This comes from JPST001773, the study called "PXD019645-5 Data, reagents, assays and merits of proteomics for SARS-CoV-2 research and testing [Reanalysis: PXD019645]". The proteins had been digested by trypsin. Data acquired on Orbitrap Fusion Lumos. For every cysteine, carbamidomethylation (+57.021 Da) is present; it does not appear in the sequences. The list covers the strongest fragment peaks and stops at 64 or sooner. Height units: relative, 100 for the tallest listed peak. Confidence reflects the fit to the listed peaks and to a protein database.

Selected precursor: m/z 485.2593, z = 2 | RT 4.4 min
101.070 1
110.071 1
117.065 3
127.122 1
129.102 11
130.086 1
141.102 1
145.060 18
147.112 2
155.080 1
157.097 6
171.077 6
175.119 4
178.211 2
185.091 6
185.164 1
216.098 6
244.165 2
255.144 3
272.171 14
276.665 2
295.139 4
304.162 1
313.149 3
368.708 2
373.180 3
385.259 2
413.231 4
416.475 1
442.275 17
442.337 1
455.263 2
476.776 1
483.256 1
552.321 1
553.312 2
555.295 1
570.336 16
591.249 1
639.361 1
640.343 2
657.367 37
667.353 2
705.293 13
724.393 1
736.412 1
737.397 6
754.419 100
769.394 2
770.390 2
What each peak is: {"y1 +R": 175.119, "y2 +P": 272.171, "y3 +I": 385.259, "y4 +G": 442.275, "y5 +Q": 570.336, "y6 +S": 657.367, "y7 +P": 754.419, "y8^2 +A": 413.231, "b2 +SG": 145.060, "b3 +A": 216.098, "b4 +P": 313.149, "y2-NH3": 255.144, "y5-NH3": 553.312, "y6-H2O": 639.361, "y6-NH3": 640.343, "y7-H2O": 736.412, "y7-NH3": 737.397, "y7-H2O^2": 368.708, "b4-H2O": 295.139, "a2": 117.065, "int PS-CO": 157.097, "int PS": 185.091, "int PSQGI": 483.256, "imm. Q": 101.070}
Top candidate: SGAPSQGIPR
Reliability: near certain
Lower-ranked matches: none
Mods: none; Precursor mass error: +0.1 ppm; Intensity explained: 80%; Bond coverage: 8 of 9; Measured neutral mass: 968.504 Da